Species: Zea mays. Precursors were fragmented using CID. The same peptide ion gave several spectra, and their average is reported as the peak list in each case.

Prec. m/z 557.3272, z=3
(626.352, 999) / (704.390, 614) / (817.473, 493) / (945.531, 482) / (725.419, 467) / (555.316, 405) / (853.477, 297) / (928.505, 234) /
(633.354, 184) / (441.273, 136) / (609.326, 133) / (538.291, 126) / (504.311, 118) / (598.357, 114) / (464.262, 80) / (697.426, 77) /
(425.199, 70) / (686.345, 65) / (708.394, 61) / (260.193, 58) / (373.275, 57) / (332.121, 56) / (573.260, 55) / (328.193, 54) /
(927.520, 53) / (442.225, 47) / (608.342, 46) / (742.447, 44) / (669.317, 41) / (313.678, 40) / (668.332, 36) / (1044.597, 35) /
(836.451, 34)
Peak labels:
260.193 → y2+ +LK
373.275 → y3+ +L
504.311 → y4+ +M
633.354 → y5+ +E
704.390 → y6+ +A
817.473 → y7+ +I
945.531 → y8+ +Q
1044.597 → y9+ +V
328.193 → b4+
441.273 → b5+ +L
555.316 → b6+ +N
626.352 → b7+ +A
313.678 → b7++
725.419 → b8+ +V
853.477 → b9+ +Q
927.520 → y8-H2O+
928.505 → y8-NH3+
464.262 → y8-H2O++
538.291 → b6-NH3+
608.342 → b7-H2O+
609.326 → b7-NH3+
708.394 → b8-NH3+
836.451 → b9-NH3+
598.357 → a7+
697.426 → a8+
332.121 → int AEM
442.225 → int QIAE
Top hit: KGAALNAVQIAEMLLK
Probability correct: 99%
PTMs: none
Calculated mass: 1668.9597 Da
Bonds covered: 11 of 15
Order not shown by the fragments: K1-A4, L15-K16